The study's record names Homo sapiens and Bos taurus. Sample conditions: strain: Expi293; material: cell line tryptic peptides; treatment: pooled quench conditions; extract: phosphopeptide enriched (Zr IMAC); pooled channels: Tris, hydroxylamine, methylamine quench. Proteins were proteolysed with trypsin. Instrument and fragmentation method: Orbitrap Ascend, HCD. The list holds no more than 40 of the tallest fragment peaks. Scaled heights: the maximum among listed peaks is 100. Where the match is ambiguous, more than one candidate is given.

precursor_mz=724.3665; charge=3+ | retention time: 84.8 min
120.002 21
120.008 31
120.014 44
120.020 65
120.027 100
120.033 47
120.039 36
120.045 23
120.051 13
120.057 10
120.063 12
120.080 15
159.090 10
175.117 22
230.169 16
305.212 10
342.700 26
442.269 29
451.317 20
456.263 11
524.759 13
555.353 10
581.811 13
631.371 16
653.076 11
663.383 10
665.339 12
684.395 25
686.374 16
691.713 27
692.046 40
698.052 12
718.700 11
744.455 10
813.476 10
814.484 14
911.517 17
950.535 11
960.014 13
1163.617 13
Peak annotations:
175.117	y1
305.212	whole tag
342.700	b3^2
442.269	b1
456.263	b5^2
524.759	y8^2
555.353	b2
581.811	y10-H3PO4^2
631.371	y5
665.339	b9-H3PO4^2
684.395	b3
691.713	precursor-H3PO4^3
692.046	precursor-H3PO4^3 13C
718.700	precursor-NH3^3
744.455	y6
813.476	y7-H3PO4
911.517	b5
950.535	y8-H3PO4
Best hit: (+304.21)-HLEINPDHS(+79.97)IIETLR
Probability correct: 0.99
Competing matches: none found
PTMs: a TMTpro tag on the N-terminus and phosphorylation on S9
Elemental formula: C86[13C]7H153N24[15N]2O31P
Theoretical neutral mass: 2170.1108 Da
Neutral mass: 2170.078 Da
Order not fixed by the main ion series: I4-N5, P6-D7, H8-S9, I11-L14